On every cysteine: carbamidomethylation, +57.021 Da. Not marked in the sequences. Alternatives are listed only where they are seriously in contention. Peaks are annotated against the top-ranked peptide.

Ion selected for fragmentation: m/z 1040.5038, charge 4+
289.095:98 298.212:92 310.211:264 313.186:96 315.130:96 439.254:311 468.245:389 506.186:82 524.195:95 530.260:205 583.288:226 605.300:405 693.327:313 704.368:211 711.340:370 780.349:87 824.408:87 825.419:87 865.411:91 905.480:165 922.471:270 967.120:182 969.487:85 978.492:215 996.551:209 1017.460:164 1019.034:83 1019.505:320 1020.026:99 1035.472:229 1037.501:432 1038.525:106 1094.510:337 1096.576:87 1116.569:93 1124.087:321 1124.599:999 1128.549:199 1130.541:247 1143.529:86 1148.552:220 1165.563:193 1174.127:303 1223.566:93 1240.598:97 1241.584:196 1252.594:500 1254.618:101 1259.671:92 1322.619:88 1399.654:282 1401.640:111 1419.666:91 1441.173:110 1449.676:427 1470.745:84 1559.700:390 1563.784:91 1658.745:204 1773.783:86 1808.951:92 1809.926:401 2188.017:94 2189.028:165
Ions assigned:
468.245 y4
605.300 y5 +H
704.368 y6 +V
922.471 y8 +AF
1037.501 y9 +D
1165.563 y10 +Q
583.288 y10++
1252.594 y11 +S
1399.654 y12 +F
1559.700 y13 +C
780.349 y13++
1658.745 y14 +V
1773.783 y15 +D
1017.460 y17++ +LF
2188.017 y19 +PG
1094.510 y19++
1449.676 y25++
524.195 b5
1035.472 b10
1148.552 b11 +L
1019.505 y9-H2O
1441.173 y25-NH3++
506.186 b5-H2O
1130.541 b11-H2O
298.212 internal-ALL
313.186 internal-QAL
315.130 internal-DQA
530.260 internal-PGLFD
711.340 internal-PENNKQ
2189.028 y19 isotope
Proposed peptides:
1. TGSYDQAQALLLPENNKQPGLFDVCFSQDAFVHSFSK	high
Modifications: only the fixed ones
Error: +1.6 ppm
Cleavages seen: 17 of 36
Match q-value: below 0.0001
Protein's organism: Phaeodactylum tricornutum
Measured neutral mass: 4157.986 Da

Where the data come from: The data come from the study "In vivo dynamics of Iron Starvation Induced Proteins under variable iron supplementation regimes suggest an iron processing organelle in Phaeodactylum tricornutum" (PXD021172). Species: Phaeodactylum tricornutum. Sample conditions: material: cells. Peptides were produced with trypsin as the protease. Data were collected on Q Exactive Plus.